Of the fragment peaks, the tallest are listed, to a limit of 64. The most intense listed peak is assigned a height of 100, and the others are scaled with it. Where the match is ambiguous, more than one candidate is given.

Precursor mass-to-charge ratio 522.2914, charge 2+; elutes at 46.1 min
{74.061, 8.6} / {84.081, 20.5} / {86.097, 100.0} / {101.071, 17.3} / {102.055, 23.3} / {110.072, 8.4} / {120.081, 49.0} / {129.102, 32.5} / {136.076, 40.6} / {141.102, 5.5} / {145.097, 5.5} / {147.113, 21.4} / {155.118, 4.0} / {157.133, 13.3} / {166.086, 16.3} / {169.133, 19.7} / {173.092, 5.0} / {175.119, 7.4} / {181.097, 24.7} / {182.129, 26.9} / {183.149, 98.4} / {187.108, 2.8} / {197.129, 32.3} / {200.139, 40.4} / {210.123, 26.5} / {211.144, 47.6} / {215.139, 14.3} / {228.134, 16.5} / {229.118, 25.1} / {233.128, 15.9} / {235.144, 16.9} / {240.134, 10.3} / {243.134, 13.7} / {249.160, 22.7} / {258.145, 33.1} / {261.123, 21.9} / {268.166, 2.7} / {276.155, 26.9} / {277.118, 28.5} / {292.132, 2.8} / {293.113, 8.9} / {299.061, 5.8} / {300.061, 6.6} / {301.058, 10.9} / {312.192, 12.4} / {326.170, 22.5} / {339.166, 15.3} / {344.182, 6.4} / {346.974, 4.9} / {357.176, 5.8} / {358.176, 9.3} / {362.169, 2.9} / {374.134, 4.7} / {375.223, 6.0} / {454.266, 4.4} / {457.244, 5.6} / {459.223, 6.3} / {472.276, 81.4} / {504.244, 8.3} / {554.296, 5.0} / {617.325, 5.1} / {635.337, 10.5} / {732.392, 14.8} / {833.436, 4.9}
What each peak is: 147.11 (y1); 276.16 (y2); 375.22 (y3); 472.28 (y4); 635.34 (y5); 732.39 (y6); 833.44 (y7); 211.14 (b2); 312.19 (b3); 129.10 (y1-H2O); 258.15 (y2-H2O); 454.27 (y4-H2O); 617.33 (y5-H2O); 554.30 (b5-H2O); 183.15 (a2); 169.13 (internal PV-CO); 197.13 (internal PV); 215.14 (internal LT); 229.12 (internal VE); 233.13 (internal PY-CO); 261.12 (internal PY); 326.17 (internal PVE); 358.18 (internal PYP); 362.17 (internal TPY); 457.24 (internal PYPV); 459.22 (internal TPYP); 74.06 (immonium T); 84.08 (immonium K-NH3); 86.10 (immonium L/I); 102.06 (immonium E); 136.08 (immonium Y)
Proposed sequence: PLTPYPVEK (99%)
Modified residues: none | Elemental formula: C50H78N10O14 | Theoretical neutral mass: 1042.5699 Da | Matched intensity: 63% | Cleavages seen: 7 of 8 | Species: Saccharomyces cerevisiae | Measured neutral mass: 1042.568 Da

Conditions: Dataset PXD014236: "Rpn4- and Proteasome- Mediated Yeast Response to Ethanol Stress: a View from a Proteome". Sample organism: Saccharomyces cerevisiae. Digested with trypsin. Instrument used: Q Exactive HF.